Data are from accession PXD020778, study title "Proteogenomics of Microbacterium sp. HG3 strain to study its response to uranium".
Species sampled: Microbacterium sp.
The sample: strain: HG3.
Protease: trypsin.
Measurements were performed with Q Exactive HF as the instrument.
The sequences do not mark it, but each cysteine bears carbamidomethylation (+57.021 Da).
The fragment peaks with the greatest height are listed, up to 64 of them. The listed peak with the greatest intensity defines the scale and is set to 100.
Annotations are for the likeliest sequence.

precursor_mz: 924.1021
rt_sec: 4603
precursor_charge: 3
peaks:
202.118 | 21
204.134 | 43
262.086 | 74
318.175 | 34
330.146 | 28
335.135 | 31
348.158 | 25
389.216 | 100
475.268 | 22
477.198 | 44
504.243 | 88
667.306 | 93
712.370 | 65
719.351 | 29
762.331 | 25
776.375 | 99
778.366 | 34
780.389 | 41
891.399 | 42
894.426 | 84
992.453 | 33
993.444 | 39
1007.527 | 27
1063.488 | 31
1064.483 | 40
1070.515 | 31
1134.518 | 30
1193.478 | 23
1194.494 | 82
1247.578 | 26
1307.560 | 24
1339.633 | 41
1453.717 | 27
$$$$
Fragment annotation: 204.134 is y2, 318.175 is y3, 389.216 is y4, 504.243 is y5, 667.306 is y6, 780.389 is y7, 894.426 is y8, 1007.527 is y9, 1339.633 is y12, 330.146 is internal PSY-H2O, 348.158 is internal PSY, 477.198 is internal PSYE
Sequences that fit:
  ANPSYEGLDYHALNAM(ox)LNLYDANGK [probable]
Formula: C121H180N32O41S
Error: +5.1 ppm
Share of listed intensity explained: 44%
Bond coverage: 9 of 24
Observed mass: 2769.284 Da
Order not shown by the fragments: A1-L13, N14-M16, G24-K25